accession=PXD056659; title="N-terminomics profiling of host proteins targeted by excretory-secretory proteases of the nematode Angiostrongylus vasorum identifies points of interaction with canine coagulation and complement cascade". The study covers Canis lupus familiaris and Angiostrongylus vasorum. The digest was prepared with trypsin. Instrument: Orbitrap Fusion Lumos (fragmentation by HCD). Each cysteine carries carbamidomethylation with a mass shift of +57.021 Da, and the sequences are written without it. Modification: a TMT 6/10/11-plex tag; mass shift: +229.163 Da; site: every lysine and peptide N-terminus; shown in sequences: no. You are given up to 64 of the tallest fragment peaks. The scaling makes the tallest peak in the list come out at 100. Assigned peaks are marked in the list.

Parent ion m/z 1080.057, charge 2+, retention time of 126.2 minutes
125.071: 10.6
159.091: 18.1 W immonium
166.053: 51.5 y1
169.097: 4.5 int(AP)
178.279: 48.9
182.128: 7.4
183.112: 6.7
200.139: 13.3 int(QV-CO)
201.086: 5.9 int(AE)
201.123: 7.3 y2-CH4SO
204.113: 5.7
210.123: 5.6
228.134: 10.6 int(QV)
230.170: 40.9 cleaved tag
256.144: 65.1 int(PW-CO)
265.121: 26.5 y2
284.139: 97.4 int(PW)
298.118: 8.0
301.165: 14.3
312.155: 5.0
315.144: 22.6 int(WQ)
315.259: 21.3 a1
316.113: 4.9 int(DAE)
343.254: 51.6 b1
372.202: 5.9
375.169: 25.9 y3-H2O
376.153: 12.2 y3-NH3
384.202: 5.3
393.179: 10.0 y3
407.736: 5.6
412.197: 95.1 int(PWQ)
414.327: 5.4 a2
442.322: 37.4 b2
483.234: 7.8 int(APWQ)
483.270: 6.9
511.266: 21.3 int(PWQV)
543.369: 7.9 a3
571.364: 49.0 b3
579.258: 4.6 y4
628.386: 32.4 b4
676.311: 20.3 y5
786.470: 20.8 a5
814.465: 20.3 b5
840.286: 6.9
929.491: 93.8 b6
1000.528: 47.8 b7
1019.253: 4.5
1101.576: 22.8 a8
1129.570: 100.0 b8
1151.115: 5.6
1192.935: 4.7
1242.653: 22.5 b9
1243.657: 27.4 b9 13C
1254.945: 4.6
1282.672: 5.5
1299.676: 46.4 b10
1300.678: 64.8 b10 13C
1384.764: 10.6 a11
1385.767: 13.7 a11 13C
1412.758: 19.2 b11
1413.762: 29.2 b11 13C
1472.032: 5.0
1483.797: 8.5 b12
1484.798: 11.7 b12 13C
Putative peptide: IVEGWDAEIGLAPWQVM[+15.9949]
How sure: 99%
Close rivals: nothing close
Chemical formula: C97[13C]4H152N21[15N]O28S | Calculated mass: 2158.0972 Da | Share of listed intensity explained: 89% | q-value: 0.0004 | Precursor neutral mass: 2158.099 Da | Order not fixed by the main ion series: none